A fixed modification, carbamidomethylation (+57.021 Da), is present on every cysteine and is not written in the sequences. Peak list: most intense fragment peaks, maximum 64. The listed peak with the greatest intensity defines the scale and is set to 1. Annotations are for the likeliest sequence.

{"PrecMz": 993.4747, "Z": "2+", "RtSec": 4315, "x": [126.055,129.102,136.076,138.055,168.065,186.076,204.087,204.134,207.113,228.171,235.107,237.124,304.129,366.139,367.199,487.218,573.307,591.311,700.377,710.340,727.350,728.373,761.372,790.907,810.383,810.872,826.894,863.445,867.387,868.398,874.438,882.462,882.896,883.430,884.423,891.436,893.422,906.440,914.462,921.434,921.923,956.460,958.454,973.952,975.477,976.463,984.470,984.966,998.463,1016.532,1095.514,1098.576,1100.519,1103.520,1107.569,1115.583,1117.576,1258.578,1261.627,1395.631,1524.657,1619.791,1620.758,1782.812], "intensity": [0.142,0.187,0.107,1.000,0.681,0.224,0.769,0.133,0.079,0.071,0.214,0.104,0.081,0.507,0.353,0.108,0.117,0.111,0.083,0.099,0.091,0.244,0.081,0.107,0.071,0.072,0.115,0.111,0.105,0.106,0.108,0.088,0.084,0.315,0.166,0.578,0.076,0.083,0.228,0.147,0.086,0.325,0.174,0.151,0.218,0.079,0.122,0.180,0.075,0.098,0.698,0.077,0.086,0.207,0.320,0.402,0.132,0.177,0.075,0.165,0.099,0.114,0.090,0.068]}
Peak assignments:
y2 +GK 204.134
y3 +Y 367.199
y6 +CTV 727.350
y8 +GV 883.430
y9 +N(+0.98) 998.463
y10 +P 1095.514
y11 +Y 1258.578
y12 +H 1395.631
y13 +E 1524.657
y14^2+ +K 826.894
b2 +AY 235.107
b5 +VKE 591.311
b6 +H 728.373
b7 +Y 891.436
b9 +PN(+0.98) 1103.520
b14^2+ 810.383
b15 +Y 1782.812
y1-H2O 129.102
b5-H2O 573.307
b15-H2O^2+ 882.896
a2 207.113
a6 700.377
a7 863.445
parent-H2O^2+ 984.470
parent-NH3^2+ 984.966
Imm-Y 136.076
Proposed peptide: AYVKEHYPN(+0.98)GVCTVYGK
P(correct): 0.99
Not ruled out: -
Modified residues: deamidation on N9
Calculated monoisotopic mass: 1984.9353 Da
Mass error: -0.2 ppm
Species: Homo sapiens

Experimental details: The sample material stems from Homo sapiens. The sample: material: prostate tissue, FFPE radical prostatectomy; extract: whole cell protein extract, FASP digest; method: super-SILAC spike-in, SAX fractionation, Q Exactive. Protease: trypsin. Fragmented using HCD.